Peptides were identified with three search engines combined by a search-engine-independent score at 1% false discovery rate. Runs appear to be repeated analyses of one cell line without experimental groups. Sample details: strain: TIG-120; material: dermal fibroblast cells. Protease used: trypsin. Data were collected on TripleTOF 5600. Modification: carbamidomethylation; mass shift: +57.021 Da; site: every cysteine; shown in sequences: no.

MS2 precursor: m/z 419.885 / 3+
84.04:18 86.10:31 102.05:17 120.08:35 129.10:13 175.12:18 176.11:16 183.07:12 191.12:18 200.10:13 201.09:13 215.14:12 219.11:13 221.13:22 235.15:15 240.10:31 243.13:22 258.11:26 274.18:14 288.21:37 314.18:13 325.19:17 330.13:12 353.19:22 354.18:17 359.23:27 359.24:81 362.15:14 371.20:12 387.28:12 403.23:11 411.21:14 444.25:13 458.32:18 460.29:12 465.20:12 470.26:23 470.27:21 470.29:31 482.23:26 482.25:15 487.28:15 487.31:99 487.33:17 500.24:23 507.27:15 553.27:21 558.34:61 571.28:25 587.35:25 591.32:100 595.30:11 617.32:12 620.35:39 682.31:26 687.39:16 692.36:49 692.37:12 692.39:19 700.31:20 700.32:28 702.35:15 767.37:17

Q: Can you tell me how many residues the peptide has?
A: 11 amino acid residues.

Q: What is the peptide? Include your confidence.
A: EQLEAEAQALR - confident, 99%

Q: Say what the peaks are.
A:
84.04 imm. E-18
86.10 imm. L/I
102.05 a1
175.12 y1
201.09 internal EA
215.14 internal LE-28
240.10 b2-18
243.13 internal LE
258.11 b2
288.21 y2
314.18 internal LEA
330.13 internal EAE
353.19 b3-18
354.18 b3-17
359.24 y3
371.20 b3
444.25 y8^2
470.27 y4-17
482.23 b4-18
487.31 y4
500.24 b4
553.27 b5-18
558.34 y5
571.28 b5
682.31 b6-18
687.39 y6
700.31 b6

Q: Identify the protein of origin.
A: Pre-B-cell leukemia transcription factor-interacting protein 1 (PBXIP1, Q96AQ6), residues 385 to 395.

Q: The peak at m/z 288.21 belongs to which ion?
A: The ion observed at m/z 288.21 is y2. It represents the last 2 residues (LR), charge 1+.